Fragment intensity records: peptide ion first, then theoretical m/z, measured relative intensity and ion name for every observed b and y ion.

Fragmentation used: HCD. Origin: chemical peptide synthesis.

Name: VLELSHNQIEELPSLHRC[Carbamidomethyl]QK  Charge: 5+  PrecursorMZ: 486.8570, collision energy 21
(147.113,1) <y1>
(213.160,6) <b2>
(342.202,2) <b3>
(342.515,19) <y8 3+>
(364.685,1) <y5 2+>
(380.210,3) <y9 3+>
(421.227,1) <y6 2+>
(455.286,1) <b4>
(461.243,10) <b8 2+>
(464.743,6) <y7 2+>
(466.238,1) <y11 3+>
(513.269,100) <y8 2+>
(517.785,5) <b9 2+>
(569.811,6) <y9 2+>
(582.306,15) <b10 2+>
(591.303,1) <y4>
(630.320,1) <y15 3+>
(634.332,13) <y10 2+>
(646.828,12) <b11 2+>
(659.330,2) <y16 3+>
(697.025,2) <y17 3+>
(698.854,10) <y11 2+>
(703.370,1) <b12 2+>
(728.362,1) <y5>
(755.396,1) <y12 2+>
(793.420,1) <b7>
(921.479,5) <b8>
(1034.563,2) <b9>
(1163.605,1) <b10>
(1292.648,1) <b11>

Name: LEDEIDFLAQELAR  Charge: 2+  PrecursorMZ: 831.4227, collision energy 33
(175.119,11) <y1>
(243.134,30) <b2>
(246.156,11) <y2>
(358.161,42) <b3>
(359.240,10) <y3>
(474.269,1) <y8 2+>
(487.203,32) <b4>
(488.283,11) <y4>
(600.288,5) <b5>
(616.341,21) <y5>
(687.378,63) <y6>
(715.314,5) <b6>
(800.462,43) <y7>
(862.383,3) <b7>
(947.531,46) <y8>
(975.467,1) <b8>
(1046.504,1) <b9>
(1062.558,100) <y9>
(1175.642,31) <y10>
(1304.684,10) <y11>
(1416.689,1) <b12>
(1419.711,27) <y12>
(1548.754,3) <y13>

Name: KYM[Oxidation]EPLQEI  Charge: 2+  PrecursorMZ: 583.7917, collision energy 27
(132.102,43) <y1>
(261.145,20) <y2>
(292.166,3) <b2>
(333.152,14) <b5 2+>
(389.203,9) <y3>
(389.694,9) <b6 2+>
(439.201,14) <b3>
(453.723,15) <b7 2+>
(518.244,18) <b8 2+>
(568.244,51) <b4>
(599.340,15) <y5>
(665.296,21) <b5>
(728.383,4) <y6>
(778.380,100) <b6>
(906.439,94) <b7>
(1035.482,54) <b8>

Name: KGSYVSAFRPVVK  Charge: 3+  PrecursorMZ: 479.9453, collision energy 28
(147.113,27) <y1>
(186.124,3) <b2>
(246.181,8) <y2>
(273.156,1) <b3>
(408.758,2) <y7 2+>
(436.219,4) <b4>
(442.302,4) <y4>
(452.274,6) <y8 2+>
(498.767,5) <b9 2+>
(501.808,7) <y9 2+>
(535.287,5) <b5>
(583.340,13) <y10 2+>
(596.827,38) <b11 2+>
(598.404,3) <y5>
(622.320,2) <b6>
(626.856,13) <y11 2+>
(646.362,59) <b12 2+>
(655.367,100) <y12 2+>
(693.357,1) <b7>
(745.472,6) <y6>
(816.509,7) <y7>
(903.541,23) <y8>
(1002.609,5) <y9>
(1192.647,1) <b11>

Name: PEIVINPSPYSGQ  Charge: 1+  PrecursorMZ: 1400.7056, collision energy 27
(147.076,1) <y1>
(204.098,1) <y2>
(227.103,3) <b2>
(291.130,1) <y3>
(340.187,10) <b3>
(439.255,18) <b4>
(551.246,42) <y5>
(552.339,12) <b5>
(638.278,6) <y6>
(666.382,20) <b6>
(735.331,100) <y7>
(763.435,4) <b7>
(849.374,43) <y8>
(850.467,19) <b8>
(947.520,1) <b9>
(962.458,9) <y9>
(1061.526,3) <y10>
(1110.583,4) <b10>
(1174.610,2) <y11>
(1197.615,5) <b11>
(1254.636,4) <b12>
(1303.653,1) <y12>

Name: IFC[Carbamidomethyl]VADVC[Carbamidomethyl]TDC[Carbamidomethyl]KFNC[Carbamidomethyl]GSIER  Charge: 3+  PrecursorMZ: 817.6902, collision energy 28
(175.119,7) <y1>
(261.160,31) <b2>
(304.162,3) <y2>
(421.190,35) <b3>
(504.278,2) <y4>
(520.259,4) <b4>
(555.772,2) <y9 2+>
(561.299,6) <y5>
(591.296,3) <b5>
(635.787,9) <y10 2+>
(693.300,3) <y11 2+>
(706.323,3) <b6>
(721.330,6) <y6>
(743.824,8) <y12 2+>
(823.840,32) <y13 2+>
(835.373,10) <y7>
(873.374,31) <y14 2+>
(930.887,43) <y15 2+>
(966.406,100) <y16 2+>
(982.441,11) <y8>
(1015.940,61) <y17 2+>
(1095.955,85) <y18 2+>
(1110.536,4) <y9>
(1169.490,17) <y19 2+>
(1270.567,7) <y10>
(1385.594,3) <y11>
(1486.641,3) <y12>
(1646.672,4) <y13>

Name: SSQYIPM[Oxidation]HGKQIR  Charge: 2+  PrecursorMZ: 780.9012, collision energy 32
(175.119,6) <y1>
(303.130,40) <b3>
(369.722,3) <y6 2+>
(416.262,5) <y3>
(466.193,65) <b4>
(491.766,44) <y8 2+>
(548.308,7) <y9 2+>
(579.277,7) <b5>
(601.378,8) <y5>
(693.869,4) <y11 2+>
(738.437,11) <y6>
(885.472,4) <y7>
(982.525,100) <y8>
(1095.609,7) <y9>
(1258.672,5) <y10>